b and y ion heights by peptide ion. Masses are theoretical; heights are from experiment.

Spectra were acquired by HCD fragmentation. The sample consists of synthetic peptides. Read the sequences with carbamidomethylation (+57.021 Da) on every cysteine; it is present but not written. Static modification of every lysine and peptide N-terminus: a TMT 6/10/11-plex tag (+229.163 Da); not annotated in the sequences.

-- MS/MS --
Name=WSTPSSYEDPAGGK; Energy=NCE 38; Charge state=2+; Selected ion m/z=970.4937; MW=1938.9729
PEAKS
[1336.6582, 70] y11
[1282.5789, 200] b9
[1167.5520, 30] b8
[1152.5735, 30] y9
[1065.5414, 20] y8
[902.4781, 30] y7
[875.4460, 50] b6
[788.4140, 40] b5
[773.4355, 50] y6
[658.4086, 999] y5
[604.3292, 210] b3
[561.3558, 50] y4
[503.2816, 270] b2
[490.3187, 150] y3
[433.2972, 80] y2
[416.2495, 230] b1
[376.2757, 130] y1

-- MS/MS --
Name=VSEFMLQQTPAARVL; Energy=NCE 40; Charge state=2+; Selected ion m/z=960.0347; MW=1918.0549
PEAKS
[1590.8308, 210] y14
[1503.7988, 60] y13
[1374.7562, 150] y12
[1293.6710, 60] b9
[1227.6877, 120] y11
[1192.6234, 100] b8
[1096.6473, 110] y10
[1064.5648, 270] b7
[983.5632, 110] y9
[936.5062, 440] b6
[855.5047, 150] y8
[844.9532, 60] b13++
[823.4221, 999] b5
[727.4461, 170] y7
[692.3817, 909] b4
[626.3984, 470] y6
[545.3132, 889] b3
[529.3456, 40] y5
[416.2707, 450] b2
[387.2714, 40] y3
[329.2386, 849] b1
[231.1703, 430] y2

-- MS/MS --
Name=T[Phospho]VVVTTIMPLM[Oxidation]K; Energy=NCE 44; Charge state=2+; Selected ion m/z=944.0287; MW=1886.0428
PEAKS
[864.4885, 80] y5
[733.4479, 220] y4
[708.3895, 170] b4
[609.3210, 240] b3
[523.3112, 90] y2
[510.2526, 130] b2
[411.1842, 609] b1
[376.2757, 999] y1

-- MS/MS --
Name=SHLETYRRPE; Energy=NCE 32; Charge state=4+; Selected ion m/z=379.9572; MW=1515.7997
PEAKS
[821.4265, 10] y6
[797.4355, 10] b5
[696.3878, 10] b4
[600.8096, 60] y9++
[532.2802, 999] y8++
[475.7382, 909] y7++
[454.2611, 829] b2
[411.2169, 549] y6++
[401.2143, 120] y3
[400.8755, 80] y9+++
[399.2214, 30] b5++
[372.8715, 10] b7+++
[360.6930, 50] y5++
[348.6975, 70] b4++
[317.2022, 390] b1
[284.1762, 30] b3++
[279.1613, 20] y4++
[245.1132, 150] y2
[227.6342, 180] b2++

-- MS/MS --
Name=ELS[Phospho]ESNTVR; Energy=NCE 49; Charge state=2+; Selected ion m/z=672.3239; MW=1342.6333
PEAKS
[576.3100, 150] y5
[489.2780, 20] y4
[375.2350, 70] y3
[359.2128, 619] b1
[274.1874, 140] y2
[175.1190, 999] y1

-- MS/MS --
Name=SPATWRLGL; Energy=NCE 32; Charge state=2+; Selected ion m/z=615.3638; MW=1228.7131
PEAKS
[913.5254, 589] y8
[816.4727, 30] y7
[772.4191, 80] b5
[745.4355, 40] y6
[644.3879, 50] y5
[586.3398, 390] b4
[549.8165, 110] b8++
[521.3058, 60] b7++
[485.2921, 140] b3
[464.7637, 509] b6++
[458.3085, 30] y4
[457.2664, 30] y8++
[317.2022, 999] b1
[302.2074, 80] y3
[189.1234, 120] y2
[132.1019, 30] y1

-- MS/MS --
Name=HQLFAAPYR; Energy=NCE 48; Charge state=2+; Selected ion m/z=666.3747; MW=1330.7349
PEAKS
[965.5203, 100] y8
[837.4617, 130] y7
[826.4773, 170] b5
[755.4402, 320] b4
[724.3777, 80] y6
[608.3718, 509] b3
[577.3093, 100] y5
[506.2722, 150] y4
[495.2877, 999] b2
[435.2350, 370] y3
[367.2291, 969] b1
[175.1190, 999] y1

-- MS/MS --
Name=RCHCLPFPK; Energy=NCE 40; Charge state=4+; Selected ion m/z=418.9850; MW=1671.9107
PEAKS
[843.3915, 30] b4
[683.3609, 60] b3
[546.3019, 30] b2
[527.2678, 20] b6++
[478.7414, 220] b5++
[473.3285, 999] y2
[422.1994, 889] b4++
[386.2713, 50] b1
[376.2757, 669] y1
[342.1841, 470] b3++
[281.8020, 50] b4+++
[273.6546, 70] b2++
[237.1679, 210] y2++
[228.4585, 30] b3+++

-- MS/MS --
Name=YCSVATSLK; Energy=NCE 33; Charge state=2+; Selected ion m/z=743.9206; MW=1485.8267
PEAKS
[1111.5656, 70] b8
[1094.6077, 250] y8
[998.4814, 120] b7
[934.5771, 160] y7
[911.4494, 160] b6
[847.5450, 140] y6
[810.4017, 300] b5
[748.4766, 569] y5
[739.3646, 440] b4
[677.4395, 400] y4
[640.2962, 350] b3
[576.3918, 380] y3
[553.2642, 340] b2
[489.3598, 270] y2
[393.2336, 779] b1
[376.2757, 999] y1

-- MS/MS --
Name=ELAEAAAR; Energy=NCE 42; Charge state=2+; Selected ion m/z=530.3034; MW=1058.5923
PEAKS
[814.4508, 320] b6
[743.4137, 470] b5
[701.3940, 320] y7
[672.3766, 659] b4
[588.3100, 180] y6
[543.3340, 240] b3
[472.2969, 240] b2
[388.2303, 400] y4
[359.2128, 370] b1
[317.1932, 60] y3
[246.1561, 150] y2
[175.1190, 999] y1

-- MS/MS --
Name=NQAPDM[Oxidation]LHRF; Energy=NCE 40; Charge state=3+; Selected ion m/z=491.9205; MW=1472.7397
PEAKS
[931.4454, 40] y7
[902.4240, 10] b6
[834.3927, 40] y6
[755.3885, 160] b5
[719.3657, 40] y5
[572.3303, 140] y4
[543.3088, 380] b3
[472.2717, 999] b2
[466.2263, 20] y7++
[459.2463, 250] y3
[360.1865, 20] y5++
[344.2131, 420] b1
[322.1874, 130] y2
[286.6688, 20] y4++
[230.1268, 50] y3++

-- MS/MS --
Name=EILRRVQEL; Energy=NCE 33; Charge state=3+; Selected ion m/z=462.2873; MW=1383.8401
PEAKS
[644.3726, 207] y5
[627.3800, 138] b8++
[585.3809, 138] b3
[513.8246, 792] y8++
[498.8294, 999] b6++
[472.2969, 930] b2
[457.2825, 551] y7++
[449.2952, 585] b5++
[400.7405, 69] y6++
[389.2031, 34] y3
[371.2447, 275] b4++
[359.2128, 723] b1
[261.1445, 69] y2
[132.1019, 930] y1

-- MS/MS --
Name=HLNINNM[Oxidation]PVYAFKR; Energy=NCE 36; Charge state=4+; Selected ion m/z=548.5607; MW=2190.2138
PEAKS
[1109.6669, 60] y7
[1012.6141, 20] y6
[935.5260, 50] b6
[913.5457, 50] y5
[821.4831, 70] b5
[799.4398, 20] y11++
[742.8977, 70] y10++
[707.4402, 80] b4
[685.8762, 70] y9++
[679.4453, 50] y3
[628.8548, 70] y8++
[594.3561, 370] b3
[555.3371, 999] y7++
[541.7844, 10] b7++
[533.2956, 20] y11+++
[506.8107, 100] y6++
[480.3132, 180] b2
[468.2667, 90] b6++
[457.2765, 120] y5++
[411.2452, 100] b5++
[375.7448, 30] y4++
[370.5605, 20] y7+++
[367.2291, 340] b1
[354.2237, 80] b4++
[340.2263, 90] y3++
[297.6817, 500] b3++
[240.6602, 40] b2++
[184.1182, 20] b1++
[175.1190, 70] y1